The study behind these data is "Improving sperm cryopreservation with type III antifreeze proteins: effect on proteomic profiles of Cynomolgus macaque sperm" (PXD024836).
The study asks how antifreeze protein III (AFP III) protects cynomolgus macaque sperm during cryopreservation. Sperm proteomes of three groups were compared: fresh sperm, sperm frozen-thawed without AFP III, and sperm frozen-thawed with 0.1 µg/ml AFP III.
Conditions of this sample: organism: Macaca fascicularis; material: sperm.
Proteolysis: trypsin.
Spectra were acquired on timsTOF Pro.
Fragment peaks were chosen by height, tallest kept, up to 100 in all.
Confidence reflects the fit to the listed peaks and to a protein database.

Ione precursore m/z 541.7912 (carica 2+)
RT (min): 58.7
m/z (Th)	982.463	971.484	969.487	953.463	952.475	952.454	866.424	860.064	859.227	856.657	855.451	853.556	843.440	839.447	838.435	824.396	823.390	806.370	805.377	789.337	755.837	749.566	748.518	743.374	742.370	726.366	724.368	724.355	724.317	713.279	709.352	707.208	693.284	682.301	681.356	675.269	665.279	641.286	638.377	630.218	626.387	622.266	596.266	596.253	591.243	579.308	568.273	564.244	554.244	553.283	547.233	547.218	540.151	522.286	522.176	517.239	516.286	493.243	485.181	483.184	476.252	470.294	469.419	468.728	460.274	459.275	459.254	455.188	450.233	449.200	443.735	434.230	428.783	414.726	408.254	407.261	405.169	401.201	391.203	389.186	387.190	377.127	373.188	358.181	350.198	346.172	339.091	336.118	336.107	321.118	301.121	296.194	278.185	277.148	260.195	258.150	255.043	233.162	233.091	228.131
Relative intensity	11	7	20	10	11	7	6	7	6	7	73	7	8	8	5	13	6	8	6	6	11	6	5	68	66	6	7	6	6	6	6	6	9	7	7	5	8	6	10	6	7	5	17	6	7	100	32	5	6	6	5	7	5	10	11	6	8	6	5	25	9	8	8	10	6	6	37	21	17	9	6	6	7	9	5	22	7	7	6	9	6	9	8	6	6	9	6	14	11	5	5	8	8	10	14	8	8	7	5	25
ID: LNLYGDFIK [0.99]
Elemental formula: C52H79N11O14 | Error: -12.0 ppm | Explained intensity: 36% | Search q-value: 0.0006 | Precursor neutral mass: 1081.568 Da | Cleavage: one end was not made by the enzyme | Residues the ladder does not order: I8-K9
Fragment assignments:
b2 228.131
y2 260.195
int YGD 336.118
y3 407.261
int LYGD 449.200
int YGDF 483.184
y4 522.286
y5 579.308
y6-H2O 724.355
y6 742.370
b7-H2O 805.377
b7-NH3 806.370
b7 823.390
y7 855.451
y8-NH3 952.475
y8 969.487